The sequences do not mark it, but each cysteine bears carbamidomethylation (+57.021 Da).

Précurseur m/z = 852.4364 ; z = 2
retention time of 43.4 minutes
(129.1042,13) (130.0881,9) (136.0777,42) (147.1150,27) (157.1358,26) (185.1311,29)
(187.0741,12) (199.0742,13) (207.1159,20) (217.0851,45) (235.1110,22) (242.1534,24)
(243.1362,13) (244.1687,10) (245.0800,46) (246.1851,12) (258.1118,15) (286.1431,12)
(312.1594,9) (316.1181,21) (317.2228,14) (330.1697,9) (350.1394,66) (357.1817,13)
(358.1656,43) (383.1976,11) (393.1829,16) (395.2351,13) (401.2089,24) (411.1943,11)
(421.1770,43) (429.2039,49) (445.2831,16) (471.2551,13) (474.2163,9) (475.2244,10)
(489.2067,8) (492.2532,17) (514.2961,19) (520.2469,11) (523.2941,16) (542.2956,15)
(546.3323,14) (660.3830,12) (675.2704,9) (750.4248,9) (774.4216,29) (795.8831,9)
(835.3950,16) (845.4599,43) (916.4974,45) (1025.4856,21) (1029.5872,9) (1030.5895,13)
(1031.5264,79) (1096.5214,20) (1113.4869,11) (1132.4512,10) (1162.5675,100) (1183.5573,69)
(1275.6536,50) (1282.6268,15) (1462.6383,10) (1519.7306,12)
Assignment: LAN(+0.98)EIMDAANNTGAAVK
Match confidence: 0.90
PTMs: deamidation on N3; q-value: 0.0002; Observed mass: 1702.858 Da; Order not shown by the fragments: N3-E4, G13-A14
Fragment annotation: y1-H2O (129.10); y1-NH3 (130.09); y1 (147.12); a2 (157.14); b2 (185.13); int AAV (242.15); y2 (246.19); int DAA (258.11); int AN(+0.98)E (316.12); y3 (317.22); int N(+0.98)EI (358.17); a4 (401.21); b4-H2O (411.19); b4 (429.20); y5 (445.28); int N(+0.98)EIM (489.21); y6 (546.33); y7 (660.38); y8 (774.42); y16^2 (795.88); y9 (845.46); y10 (916.50); y11 (1031.53); y12 (1162.57); y13 (1275.65); y15 (1519.73)

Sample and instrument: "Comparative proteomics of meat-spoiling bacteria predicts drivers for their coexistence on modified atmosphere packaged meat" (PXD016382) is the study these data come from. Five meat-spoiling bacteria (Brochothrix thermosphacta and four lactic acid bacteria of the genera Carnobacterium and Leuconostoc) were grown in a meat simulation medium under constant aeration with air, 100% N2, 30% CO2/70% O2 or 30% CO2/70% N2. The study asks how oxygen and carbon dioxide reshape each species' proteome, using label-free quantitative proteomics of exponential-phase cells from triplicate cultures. Experimental condition: material: bacterial cells; medium: meat simulation medium; time: exponential growth phase. The digestion used trypsin. Fragmentation by HCD; spectra measured on Q Exactive HF-X.